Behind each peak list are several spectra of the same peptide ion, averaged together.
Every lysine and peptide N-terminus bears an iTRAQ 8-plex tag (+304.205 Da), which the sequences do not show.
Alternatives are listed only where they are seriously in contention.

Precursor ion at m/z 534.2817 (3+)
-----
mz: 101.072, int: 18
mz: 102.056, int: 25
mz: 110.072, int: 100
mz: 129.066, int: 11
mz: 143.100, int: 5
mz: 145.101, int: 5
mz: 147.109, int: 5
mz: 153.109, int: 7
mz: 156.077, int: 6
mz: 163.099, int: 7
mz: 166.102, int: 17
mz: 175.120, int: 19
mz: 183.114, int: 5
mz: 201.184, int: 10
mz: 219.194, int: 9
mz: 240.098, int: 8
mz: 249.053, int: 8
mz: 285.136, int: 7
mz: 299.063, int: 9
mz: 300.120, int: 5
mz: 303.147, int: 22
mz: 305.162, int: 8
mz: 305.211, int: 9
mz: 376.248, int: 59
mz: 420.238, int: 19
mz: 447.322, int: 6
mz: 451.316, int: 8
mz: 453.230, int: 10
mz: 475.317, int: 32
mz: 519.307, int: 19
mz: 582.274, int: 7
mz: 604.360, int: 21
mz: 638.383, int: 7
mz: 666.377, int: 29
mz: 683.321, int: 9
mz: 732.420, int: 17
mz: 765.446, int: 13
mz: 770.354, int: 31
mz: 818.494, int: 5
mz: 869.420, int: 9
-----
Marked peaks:
ion	m/z
y1+	175.120
y3+	453.230
y4+	582.274
y5+	683.321
y6+	770.354
y7+	869.420
b1+	376.248
b2+	475.317
b3+	604.360
b4+	732.420
y2-NH3+	305.162
a2+	447.322
Q immonium	101.072
E immonium	102.056
tag ion	305.211
Peptide matches:
1. AVEQVSTEMFR | high
Formula: C62[13C]7H113N18[15N]O22S | Share of listed intensity explained: 45% | Protein match: Aconitate hydratase A (acnA, P25516) | Residues: 597-607 | Order not shown by the fragments: M9-F10

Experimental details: This one is from Escherichia coli. Note that fragmentation was by HCD.